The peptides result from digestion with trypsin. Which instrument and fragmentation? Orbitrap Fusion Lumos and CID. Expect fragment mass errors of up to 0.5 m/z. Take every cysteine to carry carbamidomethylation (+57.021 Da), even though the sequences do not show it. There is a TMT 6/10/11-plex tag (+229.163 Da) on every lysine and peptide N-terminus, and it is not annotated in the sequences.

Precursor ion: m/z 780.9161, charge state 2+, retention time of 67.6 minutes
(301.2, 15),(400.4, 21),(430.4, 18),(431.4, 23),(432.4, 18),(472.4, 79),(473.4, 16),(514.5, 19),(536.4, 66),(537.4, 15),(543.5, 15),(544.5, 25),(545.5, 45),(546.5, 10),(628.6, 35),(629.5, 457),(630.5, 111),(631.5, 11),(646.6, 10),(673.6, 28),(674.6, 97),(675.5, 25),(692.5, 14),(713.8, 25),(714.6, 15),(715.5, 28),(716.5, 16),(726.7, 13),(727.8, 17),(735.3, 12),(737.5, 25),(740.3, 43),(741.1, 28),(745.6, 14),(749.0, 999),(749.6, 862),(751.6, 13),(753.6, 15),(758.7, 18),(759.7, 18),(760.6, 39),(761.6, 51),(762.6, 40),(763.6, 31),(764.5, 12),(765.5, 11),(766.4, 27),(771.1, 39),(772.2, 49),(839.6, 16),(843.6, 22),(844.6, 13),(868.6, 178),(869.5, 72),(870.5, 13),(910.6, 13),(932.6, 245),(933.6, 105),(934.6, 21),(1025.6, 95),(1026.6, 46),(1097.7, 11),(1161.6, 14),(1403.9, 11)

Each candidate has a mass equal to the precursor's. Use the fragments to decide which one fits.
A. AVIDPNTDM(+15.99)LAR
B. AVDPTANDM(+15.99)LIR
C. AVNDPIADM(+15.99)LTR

C: AVNDPIADM(+15.99)LTR.

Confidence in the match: 0.99
Assigned peaks: y4 = 536.4, y8 = 932.6, b2 = 400.4, b4 = 629.5, b8 = 1025.6, p-H2O(2+) = 772.2, y4 iso1 = 537.4, b4 iso1 = 630.5, y8 iso1 = 933.6, b8 iso1 = 1026.6